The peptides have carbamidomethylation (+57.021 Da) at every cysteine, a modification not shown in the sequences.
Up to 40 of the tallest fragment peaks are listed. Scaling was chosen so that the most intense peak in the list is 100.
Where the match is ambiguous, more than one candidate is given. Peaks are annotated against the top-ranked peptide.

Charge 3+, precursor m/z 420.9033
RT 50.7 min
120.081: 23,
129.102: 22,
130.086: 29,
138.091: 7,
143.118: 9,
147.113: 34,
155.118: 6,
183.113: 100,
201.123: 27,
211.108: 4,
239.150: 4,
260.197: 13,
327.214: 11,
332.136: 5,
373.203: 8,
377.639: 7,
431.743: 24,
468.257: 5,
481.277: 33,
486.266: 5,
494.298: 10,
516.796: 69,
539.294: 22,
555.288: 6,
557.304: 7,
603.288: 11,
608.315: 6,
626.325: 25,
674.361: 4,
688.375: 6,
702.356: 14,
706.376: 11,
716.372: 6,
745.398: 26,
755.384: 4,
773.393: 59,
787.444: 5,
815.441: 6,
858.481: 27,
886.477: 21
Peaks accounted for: {"y1 +K": 147.113, "y2 +I": 260.197, "y4 +SF": 494.298, "y6 +PD": 706.376, "y7(2+) +R": 431.743, "y8(2+) +V": 481.277, "y9(2+) +A": 516.796, "y1-H2O": 129.102, "y1-NH3": 130.086, "b2-H2O": 211.108, "a2": 201.123, "int(AVR)": 327.214, "int(VRPD)": 468.257, "immonium F": 120.081}
Putative peptide: EVAVRPDSFIK
Chance of being right: 0.99
Modifications: none
Error: +0.5 ppm
Intensity explained: 44%
Backbone bonds with an ion: 7 of 10
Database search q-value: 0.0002
Species: Pisum sativum
Neutral mass: 1259.688 Da

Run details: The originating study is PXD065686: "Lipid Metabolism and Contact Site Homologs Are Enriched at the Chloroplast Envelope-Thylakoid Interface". Source species: Lathyrus oleraceus. Sample conditions: material: chloroplast membrane fraction; extract: sucrose gradient membrane fraction, in-gel tryptic digest. Peptides were generated by digestion with trypsin. The instrument in this experiment was Orbitrap Eclipse.